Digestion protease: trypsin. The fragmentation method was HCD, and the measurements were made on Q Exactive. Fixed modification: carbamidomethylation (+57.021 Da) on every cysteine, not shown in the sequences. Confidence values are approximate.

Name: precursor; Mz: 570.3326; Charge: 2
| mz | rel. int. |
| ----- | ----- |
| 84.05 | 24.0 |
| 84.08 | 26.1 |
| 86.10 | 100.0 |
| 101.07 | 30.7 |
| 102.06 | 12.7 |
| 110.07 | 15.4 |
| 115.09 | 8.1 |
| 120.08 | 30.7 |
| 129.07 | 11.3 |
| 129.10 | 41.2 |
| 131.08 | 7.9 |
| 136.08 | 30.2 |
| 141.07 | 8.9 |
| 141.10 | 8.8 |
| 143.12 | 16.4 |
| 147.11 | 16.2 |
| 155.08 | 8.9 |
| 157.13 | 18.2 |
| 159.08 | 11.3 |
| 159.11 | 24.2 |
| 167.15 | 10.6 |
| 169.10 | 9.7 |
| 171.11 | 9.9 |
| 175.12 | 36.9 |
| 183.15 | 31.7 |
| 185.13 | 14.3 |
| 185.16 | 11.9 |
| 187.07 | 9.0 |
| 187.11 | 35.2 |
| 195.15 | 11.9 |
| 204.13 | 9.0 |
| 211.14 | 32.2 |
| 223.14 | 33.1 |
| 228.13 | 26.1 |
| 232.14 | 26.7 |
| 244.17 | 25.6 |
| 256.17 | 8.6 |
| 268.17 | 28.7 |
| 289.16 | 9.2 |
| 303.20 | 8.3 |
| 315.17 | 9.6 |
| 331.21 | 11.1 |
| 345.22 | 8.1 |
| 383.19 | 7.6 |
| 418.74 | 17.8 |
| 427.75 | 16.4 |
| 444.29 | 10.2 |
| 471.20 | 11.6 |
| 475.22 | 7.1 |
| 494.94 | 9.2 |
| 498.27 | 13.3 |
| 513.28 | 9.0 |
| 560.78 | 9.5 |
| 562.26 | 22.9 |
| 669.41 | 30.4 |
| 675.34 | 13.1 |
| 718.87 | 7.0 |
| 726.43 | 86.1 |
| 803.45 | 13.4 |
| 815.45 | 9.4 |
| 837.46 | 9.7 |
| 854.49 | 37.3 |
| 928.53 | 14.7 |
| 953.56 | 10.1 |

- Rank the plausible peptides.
  1. VSVQGPQLVGR [0.99]

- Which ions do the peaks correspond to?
  175.12 y1 | 232.14 y2 | 331.21 y3 | 444.29 y4 | 669.41 y6 | 726.43 y7 | 854.49 y8 | 427.75 y8++ | 953.56 y9 | 187.11 b2 | 837.46 y8-NH3 | 169.10 b2-H2O | 268.17 b3-H2O | 159.11 a2 | 315.17 internal-SVQ | 84.05 Q-NH3 immonium | 86.10 L/I immonium | 101.07 Q immonium

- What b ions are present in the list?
  b2.

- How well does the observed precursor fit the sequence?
  We calculate m/z 570.3302, so the error is +4.2 ppm.

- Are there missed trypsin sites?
  None.

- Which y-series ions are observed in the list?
  y1, y2, y3, y4, y6, y7, y8 and y9.